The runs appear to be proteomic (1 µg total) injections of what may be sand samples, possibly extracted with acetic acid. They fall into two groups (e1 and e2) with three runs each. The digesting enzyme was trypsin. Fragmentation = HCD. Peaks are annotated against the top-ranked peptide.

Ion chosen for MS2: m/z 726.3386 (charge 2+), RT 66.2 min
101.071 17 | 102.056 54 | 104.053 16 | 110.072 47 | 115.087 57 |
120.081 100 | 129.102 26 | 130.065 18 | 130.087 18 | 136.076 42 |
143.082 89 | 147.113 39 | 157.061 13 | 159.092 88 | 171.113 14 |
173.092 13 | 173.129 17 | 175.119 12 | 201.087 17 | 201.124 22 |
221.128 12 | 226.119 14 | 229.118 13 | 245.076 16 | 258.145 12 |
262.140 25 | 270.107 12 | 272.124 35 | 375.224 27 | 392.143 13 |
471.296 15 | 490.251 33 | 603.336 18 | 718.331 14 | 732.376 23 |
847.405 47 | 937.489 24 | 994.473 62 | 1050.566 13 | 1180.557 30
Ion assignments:
102.06	imm. E
115.09	a2
120.08	imm. F
129.10	y1-H2O
130.09	y1-NH3
143.08	b2
147.11	y1
159.09	imm. W
173.09	AE-CO internal
201.09	AE internal
201.12	LD-CO internal
229.12	LD internal
245.08	DE internal
262.14	y2
272.12	b3
375.22	y3
392.14	FDE internal
490.25	y4
603.34	y5
732.38	y6
847.41	y7
994.47	y8
1180.56	y9
Interpretation: AAEWFDELDLDK, probability 99%
Chemical formula: C66H94N14O23 | Explained intensity: 73% | Neutral mass: 1450.663 Da | Order taken from the database: none